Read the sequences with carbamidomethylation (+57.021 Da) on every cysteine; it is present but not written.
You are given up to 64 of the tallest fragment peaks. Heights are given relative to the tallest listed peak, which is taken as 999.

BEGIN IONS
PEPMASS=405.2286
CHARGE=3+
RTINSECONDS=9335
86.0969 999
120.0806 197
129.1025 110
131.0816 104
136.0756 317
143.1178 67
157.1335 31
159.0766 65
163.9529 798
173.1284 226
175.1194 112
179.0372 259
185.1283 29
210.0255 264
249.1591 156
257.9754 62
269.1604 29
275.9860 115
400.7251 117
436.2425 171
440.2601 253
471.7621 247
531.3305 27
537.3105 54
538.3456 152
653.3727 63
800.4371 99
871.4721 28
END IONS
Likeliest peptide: ASLAAFDHLIR
Estimated confidence: confident, 99%
Could also be: none
Elemental formula: C55H88N16O15 | Calculated mass: 1212.6615 Da | Mass error: +2.0 ppm | Share of listed intensity explained: 47% | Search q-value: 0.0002 | Protein: Alkyl hydroperoxide reductase subunit F (ahpF, P0A155) | Protein positions: 505-515 | Precursor neutral mass: 1212.664 Da | Residues whose order the peaks leave open: A1-S2, H8-I10
Ions assigned: 86.10 [immonium L/I], 120.08 [immonium F], 131.08 [a2], 157.13 [internal LA-CO], 159.08 [b2], 175.12 [y1], 185.13 [internal LA], 400.73 [y6 2+], 436.24 [y7 2+], 471.76 [y8 2+], 538.35 [y4], 653.37 [y5], 800.44 [y6], 871.47 [y7]

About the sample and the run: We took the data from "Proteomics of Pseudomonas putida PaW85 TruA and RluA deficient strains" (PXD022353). The biological material was derived from Pseudomonas putida KT2440. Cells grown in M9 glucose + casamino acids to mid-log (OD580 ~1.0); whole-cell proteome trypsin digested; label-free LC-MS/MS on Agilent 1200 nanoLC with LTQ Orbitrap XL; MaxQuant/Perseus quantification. Proteolysis was carried out with trypsin. Data were collected on LTQ Orbitrap XL.